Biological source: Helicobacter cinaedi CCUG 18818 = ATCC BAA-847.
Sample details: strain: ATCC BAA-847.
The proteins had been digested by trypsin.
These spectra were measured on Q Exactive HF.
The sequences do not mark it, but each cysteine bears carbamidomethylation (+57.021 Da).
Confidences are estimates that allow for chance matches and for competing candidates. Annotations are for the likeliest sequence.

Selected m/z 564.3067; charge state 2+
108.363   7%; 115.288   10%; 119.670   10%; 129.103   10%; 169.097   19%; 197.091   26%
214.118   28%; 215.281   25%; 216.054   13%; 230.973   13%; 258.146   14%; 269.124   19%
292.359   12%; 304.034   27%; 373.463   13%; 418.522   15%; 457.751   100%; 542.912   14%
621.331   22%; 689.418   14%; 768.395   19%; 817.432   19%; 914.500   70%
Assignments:
mz,ion
129.103,y1-H2O
197.091,b2-NH3
214.118,b2
258.146,y2-H2O
269.124,internal-NPG
457.751,y8++
817.432,y7
914.500,y8
Interpretation: VNPGNLKEEK 0.60
Neutral mass: 1126.599 Da